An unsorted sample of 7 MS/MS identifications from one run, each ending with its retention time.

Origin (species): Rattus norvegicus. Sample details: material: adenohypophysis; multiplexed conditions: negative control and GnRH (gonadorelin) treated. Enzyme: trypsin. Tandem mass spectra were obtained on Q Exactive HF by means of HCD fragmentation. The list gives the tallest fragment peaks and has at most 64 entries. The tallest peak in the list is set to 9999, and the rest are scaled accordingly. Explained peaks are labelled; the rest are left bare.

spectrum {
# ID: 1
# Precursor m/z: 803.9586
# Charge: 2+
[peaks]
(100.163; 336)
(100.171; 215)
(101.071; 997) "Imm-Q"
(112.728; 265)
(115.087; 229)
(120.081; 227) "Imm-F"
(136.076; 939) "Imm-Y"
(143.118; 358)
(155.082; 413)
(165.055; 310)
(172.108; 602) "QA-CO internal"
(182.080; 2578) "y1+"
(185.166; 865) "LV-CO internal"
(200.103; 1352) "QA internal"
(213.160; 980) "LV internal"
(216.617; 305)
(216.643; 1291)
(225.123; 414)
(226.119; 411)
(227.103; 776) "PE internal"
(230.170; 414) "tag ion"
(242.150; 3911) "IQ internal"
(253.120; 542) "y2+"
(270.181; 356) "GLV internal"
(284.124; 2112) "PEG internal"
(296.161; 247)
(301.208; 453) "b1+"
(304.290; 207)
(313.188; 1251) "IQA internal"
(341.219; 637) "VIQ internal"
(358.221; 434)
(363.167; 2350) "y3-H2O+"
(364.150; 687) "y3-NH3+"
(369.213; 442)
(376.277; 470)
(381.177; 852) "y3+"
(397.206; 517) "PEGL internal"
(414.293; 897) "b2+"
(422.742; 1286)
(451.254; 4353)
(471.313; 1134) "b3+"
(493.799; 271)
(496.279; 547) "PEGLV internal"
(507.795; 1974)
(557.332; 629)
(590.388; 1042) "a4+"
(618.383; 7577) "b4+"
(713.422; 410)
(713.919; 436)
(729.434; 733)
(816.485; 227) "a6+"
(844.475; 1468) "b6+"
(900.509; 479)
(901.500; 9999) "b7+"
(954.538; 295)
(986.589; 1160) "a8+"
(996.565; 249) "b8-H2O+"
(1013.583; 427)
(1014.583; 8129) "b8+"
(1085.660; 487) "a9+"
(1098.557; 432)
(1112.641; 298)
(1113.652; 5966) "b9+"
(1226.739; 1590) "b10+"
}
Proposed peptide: (tmt)-ALGFPEGLVIQAY
Certainty: 0.99
Recorded at 55.4 min

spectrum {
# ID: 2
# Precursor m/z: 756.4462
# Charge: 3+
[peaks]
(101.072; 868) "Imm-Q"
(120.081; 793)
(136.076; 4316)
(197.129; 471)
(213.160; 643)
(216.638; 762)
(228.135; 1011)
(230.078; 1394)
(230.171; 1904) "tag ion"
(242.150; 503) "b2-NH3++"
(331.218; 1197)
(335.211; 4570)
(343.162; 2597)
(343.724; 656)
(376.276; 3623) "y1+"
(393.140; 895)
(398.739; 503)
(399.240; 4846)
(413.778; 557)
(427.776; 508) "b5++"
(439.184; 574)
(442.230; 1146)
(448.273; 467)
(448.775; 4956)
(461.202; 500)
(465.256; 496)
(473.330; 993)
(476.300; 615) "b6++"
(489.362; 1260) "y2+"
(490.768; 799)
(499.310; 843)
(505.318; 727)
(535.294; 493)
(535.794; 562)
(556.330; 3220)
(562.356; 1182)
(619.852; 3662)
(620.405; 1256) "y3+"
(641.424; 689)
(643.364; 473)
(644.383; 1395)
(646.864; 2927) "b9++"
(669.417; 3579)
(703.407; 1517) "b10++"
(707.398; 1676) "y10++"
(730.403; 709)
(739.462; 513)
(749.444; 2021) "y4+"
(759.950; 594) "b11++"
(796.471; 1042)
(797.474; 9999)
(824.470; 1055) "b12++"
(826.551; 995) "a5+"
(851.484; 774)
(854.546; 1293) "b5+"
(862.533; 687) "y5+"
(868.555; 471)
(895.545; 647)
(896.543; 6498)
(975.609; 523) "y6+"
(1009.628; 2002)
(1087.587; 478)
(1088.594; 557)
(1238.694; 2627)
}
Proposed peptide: (tmt)-RNLQIPPEDLIEMLK(tmt)
Certainty: 0.99
Recorded at 50.1 min

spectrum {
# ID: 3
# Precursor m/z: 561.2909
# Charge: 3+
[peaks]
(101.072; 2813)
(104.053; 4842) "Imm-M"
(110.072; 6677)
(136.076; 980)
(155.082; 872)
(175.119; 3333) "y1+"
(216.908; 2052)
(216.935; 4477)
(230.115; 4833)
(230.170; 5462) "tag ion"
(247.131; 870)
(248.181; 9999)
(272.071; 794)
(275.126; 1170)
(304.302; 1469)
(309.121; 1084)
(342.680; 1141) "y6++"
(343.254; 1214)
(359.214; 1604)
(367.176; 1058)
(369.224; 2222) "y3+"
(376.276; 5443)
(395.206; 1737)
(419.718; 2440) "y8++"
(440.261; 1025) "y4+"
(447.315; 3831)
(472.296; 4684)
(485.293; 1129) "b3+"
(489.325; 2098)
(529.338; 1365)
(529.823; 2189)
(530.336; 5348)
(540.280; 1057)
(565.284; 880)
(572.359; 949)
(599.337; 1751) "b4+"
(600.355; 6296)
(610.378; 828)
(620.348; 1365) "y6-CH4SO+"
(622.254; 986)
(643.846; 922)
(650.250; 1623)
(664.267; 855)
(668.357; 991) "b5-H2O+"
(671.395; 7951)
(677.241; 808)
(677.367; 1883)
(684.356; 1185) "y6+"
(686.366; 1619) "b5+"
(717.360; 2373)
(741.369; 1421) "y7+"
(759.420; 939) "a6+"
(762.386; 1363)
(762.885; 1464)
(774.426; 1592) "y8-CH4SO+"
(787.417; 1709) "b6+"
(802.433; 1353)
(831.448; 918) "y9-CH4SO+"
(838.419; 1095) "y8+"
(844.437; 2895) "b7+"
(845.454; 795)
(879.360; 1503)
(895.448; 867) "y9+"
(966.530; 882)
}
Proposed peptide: (tmt)-PGTNSTGPGPM(ox)APPR
Certainty: 0.85
Alternatives: (tmt)-PGTNSTGPGP(ox)MAPPR [0.15]
Recorded at 16.8 min

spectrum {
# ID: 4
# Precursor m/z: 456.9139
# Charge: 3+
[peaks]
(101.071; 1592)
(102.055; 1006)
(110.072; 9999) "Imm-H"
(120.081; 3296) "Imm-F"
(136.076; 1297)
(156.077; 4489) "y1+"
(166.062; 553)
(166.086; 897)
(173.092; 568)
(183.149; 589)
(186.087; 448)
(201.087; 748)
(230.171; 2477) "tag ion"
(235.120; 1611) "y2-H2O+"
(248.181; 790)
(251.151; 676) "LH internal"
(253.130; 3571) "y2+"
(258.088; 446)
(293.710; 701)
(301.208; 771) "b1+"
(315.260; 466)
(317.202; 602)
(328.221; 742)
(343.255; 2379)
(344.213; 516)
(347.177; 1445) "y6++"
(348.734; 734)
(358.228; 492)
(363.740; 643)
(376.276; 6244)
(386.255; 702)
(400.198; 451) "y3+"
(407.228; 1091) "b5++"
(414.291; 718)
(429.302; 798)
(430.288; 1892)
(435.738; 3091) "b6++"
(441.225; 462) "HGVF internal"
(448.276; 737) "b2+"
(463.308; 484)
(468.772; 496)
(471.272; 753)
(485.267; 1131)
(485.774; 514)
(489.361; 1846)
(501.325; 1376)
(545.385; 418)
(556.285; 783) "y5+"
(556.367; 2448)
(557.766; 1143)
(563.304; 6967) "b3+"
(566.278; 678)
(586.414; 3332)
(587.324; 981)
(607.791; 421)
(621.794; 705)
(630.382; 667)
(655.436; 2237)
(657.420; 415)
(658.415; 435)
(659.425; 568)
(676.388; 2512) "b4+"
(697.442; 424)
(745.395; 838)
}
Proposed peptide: (tmt)-AFDLHGVFPH
Certainty: 0.99
Recorded at 44.2 min

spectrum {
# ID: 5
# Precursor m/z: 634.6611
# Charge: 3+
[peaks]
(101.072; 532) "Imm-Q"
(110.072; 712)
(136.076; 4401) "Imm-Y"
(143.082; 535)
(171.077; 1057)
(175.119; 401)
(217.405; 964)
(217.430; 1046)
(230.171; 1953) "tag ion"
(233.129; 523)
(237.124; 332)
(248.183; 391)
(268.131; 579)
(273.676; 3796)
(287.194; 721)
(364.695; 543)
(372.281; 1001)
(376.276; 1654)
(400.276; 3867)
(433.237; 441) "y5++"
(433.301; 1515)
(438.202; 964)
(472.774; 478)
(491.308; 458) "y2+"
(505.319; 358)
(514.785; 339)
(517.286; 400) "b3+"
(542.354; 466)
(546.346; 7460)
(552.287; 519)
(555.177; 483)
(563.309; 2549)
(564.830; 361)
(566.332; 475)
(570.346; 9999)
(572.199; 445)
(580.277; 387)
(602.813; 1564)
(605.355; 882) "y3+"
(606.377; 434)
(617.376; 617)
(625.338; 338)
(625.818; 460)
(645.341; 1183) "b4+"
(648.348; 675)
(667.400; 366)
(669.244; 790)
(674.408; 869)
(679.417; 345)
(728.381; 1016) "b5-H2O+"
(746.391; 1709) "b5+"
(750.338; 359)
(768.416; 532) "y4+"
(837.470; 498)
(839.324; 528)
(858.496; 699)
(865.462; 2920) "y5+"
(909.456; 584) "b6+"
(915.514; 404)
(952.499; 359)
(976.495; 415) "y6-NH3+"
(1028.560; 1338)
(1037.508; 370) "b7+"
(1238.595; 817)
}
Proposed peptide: (tmt)-ADTQTYQPYNK(tmt)D
Certainty: 0.99
Recorded at 24.6 min

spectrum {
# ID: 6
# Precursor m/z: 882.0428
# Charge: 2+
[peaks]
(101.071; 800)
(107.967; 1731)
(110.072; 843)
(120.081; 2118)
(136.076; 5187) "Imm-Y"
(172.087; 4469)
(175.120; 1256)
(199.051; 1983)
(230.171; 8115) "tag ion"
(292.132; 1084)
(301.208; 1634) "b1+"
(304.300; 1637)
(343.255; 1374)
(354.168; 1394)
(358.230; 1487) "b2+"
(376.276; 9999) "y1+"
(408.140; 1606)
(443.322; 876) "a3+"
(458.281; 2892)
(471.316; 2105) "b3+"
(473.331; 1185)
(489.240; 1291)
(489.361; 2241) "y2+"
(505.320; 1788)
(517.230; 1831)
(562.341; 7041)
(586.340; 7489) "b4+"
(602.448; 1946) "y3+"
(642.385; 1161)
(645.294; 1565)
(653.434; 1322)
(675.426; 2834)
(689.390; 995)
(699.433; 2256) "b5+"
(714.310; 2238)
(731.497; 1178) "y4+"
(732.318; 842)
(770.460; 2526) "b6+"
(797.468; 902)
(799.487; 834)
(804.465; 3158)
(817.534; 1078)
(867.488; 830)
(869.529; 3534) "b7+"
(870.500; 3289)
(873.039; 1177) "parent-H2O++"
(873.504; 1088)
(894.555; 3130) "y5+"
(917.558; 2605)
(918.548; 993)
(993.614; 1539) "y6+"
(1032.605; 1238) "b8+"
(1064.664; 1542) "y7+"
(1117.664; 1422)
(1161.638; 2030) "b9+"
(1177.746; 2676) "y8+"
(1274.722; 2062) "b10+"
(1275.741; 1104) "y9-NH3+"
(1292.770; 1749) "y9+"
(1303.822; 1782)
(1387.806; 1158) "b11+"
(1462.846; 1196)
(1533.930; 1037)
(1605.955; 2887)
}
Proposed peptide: (tmt)-AGIDLAVYELLK(tmt)
Certainty: 0.99
Recorded at 55.0 min

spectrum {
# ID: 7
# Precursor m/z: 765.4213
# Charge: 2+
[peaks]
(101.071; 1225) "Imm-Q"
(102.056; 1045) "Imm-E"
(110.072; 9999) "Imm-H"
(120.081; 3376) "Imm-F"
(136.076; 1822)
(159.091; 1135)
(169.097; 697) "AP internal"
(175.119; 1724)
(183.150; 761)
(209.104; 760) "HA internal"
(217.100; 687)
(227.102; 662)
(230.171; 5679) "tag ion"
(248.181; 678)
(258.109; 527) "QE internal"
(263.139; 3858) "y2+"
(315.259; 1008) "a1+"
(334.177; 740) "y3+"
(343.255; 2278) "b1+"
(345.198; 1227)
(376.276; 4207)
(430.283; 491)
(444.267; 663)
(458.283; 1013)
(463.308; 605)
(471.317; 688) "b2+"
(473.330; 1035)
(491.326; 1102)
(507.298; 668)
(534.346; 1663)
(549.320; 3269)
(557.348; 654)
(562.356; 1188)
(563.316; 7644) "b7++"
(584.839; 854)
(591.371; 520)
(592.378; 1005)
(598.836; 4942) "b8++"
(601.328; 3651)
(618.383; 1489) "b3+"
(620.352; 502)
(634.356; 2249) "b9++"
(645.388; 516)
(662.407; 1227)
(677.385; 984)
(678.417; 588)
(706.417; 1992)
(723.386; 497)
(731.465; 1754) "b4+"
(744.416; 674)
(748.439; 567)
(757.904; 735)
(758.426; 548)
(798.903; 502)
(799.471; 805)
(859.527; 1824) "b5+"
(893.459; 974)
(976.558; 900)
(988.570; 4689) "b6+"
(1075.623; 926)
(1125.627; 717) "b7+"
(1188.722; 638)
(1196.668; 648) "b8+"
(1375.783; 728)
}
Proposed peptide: (tmt)-LQFLQEHAAPF
Certainty: 0.99
Recorded at 48.5 min